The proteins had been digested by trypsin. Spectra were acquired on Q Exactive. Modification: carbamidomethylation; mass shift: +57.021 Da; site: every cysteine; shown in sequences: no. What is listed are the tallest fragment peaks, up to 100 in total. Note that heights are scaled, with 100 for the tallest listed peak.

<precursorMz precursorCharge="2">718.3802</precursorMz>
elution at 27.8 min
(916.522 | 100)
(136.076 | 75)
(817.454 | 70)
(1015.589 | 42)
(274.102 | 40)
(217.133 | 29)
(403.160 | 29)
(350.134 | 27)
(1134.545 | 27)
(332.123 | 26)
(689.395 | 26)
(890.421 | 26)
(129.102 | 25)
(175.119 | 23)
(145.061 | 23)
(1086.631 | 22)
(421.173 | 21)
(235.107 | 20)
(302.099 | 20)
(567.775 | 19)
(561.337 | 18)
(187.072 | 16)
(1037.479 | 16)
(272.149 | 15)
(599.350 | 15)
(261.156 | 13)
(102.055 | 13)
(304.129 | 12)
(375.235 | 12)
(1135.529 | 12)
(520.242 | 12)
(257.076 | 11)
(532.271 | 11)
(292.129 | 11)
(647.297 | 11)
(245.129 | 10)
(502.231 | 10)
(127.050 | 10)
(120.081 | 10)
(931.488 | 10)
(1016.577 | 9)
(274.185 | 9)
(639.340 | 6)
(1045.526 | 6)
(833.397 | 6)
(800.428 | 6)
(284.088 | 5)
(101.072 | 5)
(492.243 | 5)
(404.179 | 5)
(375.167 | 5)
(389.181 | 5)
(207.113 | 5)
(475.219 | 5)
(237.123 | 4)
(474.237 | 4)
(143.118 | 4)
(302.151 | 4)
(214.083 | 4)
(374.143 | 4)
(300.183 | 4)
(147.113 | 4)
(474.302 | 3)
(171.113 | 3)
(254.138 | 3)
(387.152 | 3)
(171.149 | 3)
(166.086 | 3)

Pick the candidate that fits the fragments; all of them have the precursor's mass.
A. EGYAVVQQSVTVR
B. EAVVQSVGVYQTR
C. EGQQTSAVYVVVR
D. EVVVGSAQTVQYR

EGYAVVQQSVTVR, labeled A.

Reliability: secure
Assignments:
mz,ion
101.07,imm. Q
102.06,a1
136.08,imm. Y
143.12,int. AV-CO
171.11,int. AV
175.12,y1
187.07,b2
207.11,int. YA-CO
235.11,int. YA
274.19,y2
292.13,int. GYA
332.12,b3-H2O
350.13,b3
375.24,y3
403.16,b4-H2O
421.17,b4
474.30,y4
492.24,a5
502.23,b5-H2O
520.24,b5
561.34,y5
689.40,y6
800.43,y7-NH3
817.45,y7
916.52,y8
1015.59,y9
1086.63,y10